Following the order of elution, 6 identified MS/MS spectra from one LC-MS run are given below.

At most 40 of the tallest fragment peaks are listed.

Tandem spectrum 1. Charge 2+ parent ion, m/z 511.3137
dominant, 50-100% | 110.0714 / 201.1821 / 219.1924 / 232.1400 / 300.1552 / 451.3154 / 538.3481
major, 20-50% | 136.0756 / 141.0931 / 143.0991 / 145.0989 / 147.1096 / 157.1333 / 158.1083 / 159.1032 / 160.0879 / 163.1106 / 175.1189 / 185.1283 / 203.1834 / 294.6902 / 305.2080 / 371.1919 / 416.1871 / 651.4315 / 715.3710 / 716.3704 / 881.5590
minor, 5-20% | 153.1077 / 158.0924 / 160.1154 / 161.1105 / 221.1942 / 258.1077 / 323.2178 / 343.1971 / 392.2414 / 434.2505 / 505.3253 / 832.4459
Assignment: IADAISK(itraq8)
Match probability: 98%
Competing matches: nothing close
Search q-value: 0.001
Assignments: 157.1333 [a2]; 185.1283 [b2]; 258.1077 [int. ADA]; 300.1552 [b3]; 343.1971 [a4]; 371.1919 [b4]; 451.3154 [y1]; 538.3481 [y2]; 651.4315 [y3]

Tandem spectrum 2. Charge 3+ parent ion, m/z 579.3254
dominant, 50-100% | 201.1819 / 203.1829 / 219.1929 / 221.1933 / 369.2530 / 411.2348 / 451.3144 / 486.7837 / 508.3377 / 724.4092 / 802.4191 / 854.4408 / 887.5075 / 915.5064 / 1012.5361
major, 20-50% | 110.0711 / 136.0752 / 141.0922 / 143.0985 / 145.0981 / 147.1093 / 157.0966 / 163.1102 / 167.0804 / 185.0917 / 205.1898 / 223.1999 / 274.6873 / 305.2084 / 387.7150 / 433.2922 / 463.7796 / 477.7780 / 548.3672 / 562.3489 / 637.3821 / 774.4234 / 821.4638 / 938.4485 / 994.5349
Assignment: LSNRPAYLPSEGK(itraq8)
Match probability: 99%
Competing matches: nothing close
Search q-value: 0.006
Assignments: 136.0752 [imm. Y]; 411.2348 [y5++]; 451.3144 [y1]; 508.3377 [y2]; 637.3821 [y3]; 724.4092 [y4]; 774.4234 [a7]; 802.4191 [b7]; 821.4638 [y5]; 887.5075 [a8]; 915.5064 [b8]; 994.5349 [b9-H2O]

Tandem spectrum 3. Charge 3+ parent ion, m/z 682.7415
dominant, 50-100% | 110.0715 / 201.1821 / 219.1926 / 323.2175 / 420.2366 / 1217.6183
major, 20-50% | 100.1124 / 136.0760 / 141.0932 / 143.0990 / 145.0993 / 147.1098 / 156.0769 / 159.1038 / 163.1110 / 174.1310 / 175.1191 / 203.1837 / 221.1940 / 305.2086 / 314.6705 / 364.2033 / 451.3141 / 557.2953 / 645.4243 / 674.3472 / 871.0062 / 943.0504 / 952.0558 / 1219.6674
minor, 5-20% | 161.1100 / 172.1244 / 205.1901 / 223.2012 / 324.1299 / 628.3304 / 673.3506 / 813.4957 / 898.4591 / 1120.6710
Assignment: (itraq8)-DHAVVVGVYRPPK(itraq8) as its M+1 isotope
Match probability: 99%
Competing matches: nothing close
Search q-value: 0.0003
Assignments: 110.0715 [imm. H]; 136.0760 [imm. Y]; 305.2086 [whole tag]; 314.6705 [b3++]; 323.2175 [y3++]; 364.2033 [b4++]; 420.2366 [b1]; 451.3141 [y1]; 557.2953 [b2]; 628.3304 [b3]; 645.4243 [y3]; 813.4957 [y12++]; 1120.6710 [y7]

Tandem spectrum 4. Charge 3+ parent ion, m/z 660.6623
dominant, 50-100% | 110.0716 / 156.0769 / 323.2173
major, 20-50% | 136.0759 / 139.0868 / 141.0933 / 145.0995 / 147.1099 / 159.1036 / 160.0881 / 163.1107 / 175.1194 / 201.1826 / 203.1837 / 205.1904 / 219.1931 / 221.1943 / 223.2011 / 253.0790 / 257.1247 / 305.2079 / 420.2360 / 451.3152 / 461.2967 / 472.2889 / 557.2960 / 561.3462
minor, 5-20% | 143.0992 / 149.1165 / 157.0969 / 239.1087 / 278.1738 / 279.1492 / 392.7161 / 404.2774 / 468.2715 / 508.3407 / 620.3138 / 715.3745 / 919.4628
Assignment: (itraq8)-DHINM(ox)QGFAGDSPLR as its M+2 isotope
Match probability: 95%
Competing matches: nothing close
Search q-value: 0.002
Assignments: 110.0716 [imm. H]; 175.1194 [y1]; 279.1492 [b2++]; 392.7161 [b4++]; 420.2360 [b1]; 472.2889 [y4]; 557.2960 [b2]; 715.3745 [y7]; 919.4628 [y9]

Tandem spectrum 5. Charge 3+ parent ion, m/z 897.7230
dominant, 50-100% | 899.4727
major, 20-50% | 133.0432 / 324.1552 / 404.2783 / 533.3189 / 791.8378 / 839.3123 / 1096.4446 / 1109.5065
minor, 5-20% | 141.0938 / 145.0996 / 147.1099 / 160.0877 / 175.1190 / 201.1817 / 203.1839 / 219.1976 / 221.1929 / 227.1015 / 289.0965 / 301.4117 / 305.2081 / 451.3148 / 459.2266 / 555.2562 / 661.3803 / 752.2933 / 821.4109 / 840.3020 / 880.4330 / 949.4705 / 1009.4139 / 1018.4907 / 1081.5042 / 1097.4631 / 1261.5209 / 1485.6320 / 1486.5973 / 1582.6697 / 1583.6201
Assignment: (itraq8)-VEQC(cam)QC(cam)PPEYSGLSC(cam)EQC(cam)R
Match probability: 99%
Competing matches: nothing close
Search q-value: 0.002
Assignments: 133.0432 [imm. C(cam)]; 175.1190 [y1]; 324.1552 [int. PPE]; 404.2783 [b1]; 533.3189 [b2]; 661.3803 [b3]; 752.2933 [y5]; 791.8378 [y13++]; 821.4109 [b4]; 839.3123 [y6]; 949.4705 [b5]; 1009.4139 [y8]; 1081.5042 [a6]; 1096.4446 [y9]; 1109.5065 [b6]; 1485.6320 [y12]; 1582.6697 [y13]

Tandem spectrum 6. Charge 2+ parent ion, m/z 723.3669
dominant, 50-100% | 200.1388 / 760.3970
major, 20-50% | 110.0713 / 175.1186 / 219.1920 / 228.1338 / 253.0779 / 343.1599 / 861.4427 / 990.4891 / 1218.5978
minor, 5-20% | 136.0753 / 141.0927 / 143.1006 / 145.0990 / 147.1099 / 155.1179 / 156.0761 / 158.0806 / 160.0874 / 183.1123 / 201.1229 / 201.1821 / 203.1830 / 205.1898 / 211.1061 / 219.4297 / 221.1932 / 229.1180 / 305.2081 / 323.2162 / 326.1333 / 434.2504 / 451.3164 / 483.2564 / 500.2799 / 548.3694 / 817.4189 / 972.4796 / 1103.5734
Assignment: NIDLETPYPVER
Match probability: 99%
Competing matches: nothing close
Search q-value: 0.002
Assignments: 136.0753 [imm. Y]; 175.1186 [y1]; 200.1388 [a2]; 201.1229 [int. ID-CO]; 211.1061 [b2-NH3]; 228.1338 [b2]; 229.1180 [int. ID]; 326.1333 [b3-NH3]; 343.1599 [b3]; 483.2564 [y4-NH3]; 500.2799 [y4]; 760.3970 [y6]; 861.4427 [y7]; 972.4796 [y8-H2O]; 990.4891 [y8]; 1103.5734 [y9]; 1218.5978 [y10]

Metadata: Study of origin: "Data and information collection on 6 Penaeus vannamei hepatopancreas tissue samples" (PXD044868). The sample was prepared from Penaeus vannamei. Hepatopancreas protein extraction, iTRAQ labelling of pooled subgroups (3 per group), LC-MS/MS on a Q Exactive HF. Recorded for this sample: material: hepatopancreas; treatment: white spot syndrome virus infection; time: 12 h post infection. The proteins were cleaved with trypsin. Measurements were performed with Q Exactive HF as the instrument.